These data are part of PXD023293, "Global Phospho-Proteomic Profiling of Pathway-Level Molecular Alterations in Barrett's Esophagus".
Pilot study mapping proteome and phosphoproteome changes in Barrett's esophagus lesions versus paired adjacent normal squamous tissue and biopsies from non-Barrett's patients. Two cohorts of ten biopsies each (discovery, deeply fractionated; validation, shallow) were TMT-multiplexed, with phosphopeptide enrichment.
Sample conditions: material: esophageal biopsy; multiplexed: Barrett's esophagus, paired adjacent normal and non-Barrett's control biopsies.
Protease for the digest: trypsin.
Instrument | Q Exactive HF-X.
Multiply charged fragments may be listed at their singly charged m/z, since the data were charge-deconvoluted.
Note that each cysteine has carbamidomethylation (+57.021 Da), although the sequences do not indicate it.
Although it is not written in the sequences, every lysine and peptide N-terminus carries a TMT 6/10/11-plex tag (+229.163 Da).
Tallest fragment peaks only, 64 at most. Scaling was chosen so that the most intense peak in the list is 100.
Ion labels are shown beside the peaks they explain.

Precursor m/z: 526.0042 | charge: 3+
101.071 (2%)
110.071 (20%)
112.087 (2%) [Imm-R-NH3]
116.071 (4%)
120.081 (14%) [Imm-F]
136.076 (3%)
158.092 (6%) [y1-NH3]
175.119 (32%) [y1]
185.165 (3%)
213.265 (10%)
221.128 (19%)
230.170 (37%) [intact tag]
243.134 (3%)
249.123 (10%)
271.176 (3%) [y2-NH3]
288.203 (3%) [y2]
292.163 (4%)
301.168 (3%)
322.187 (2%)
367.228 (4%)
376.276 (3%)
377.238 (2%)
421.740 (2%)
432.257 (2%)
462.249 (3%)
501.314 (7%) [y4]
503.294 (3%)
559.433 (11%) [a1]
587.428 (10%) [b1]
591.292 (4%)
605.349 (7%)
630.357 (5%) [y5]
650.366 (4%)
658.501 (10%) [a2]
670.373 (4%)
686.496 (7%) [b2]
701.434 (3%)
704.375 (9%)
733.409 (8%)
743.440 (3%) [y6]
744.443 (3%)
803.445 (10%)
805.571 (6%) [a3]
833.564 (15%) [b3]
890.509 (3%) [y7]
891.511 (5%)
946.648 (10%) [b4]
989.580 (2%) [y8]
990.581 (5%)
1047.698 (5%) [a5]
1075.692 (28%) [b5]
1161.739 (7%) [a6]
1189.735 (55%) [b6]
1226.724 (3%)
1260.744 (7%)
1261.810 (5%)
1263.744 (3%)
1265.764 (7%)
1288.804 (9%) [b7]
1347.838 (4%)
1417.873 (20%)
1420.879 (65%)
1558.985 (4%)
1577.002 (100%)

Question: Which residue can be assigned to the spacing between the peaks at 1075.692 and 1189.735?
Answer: Gap of 114.043 observed, consistent with residue mass 114.043 for asparagine (N).

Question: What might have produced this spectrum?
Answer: KVFLENVIR - 0.99

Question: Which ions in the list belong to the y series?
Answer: y1, y2, y4, y5, y6, y7 and y8.

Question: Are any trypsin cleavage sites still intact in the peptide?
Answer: 1, located after K1.

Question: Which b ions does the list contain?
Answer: b1, b2, b3, b4, b5, b6 and b7.

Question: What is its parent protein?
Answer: Histone H4 (H4C1, P62805), residues 60 to 68.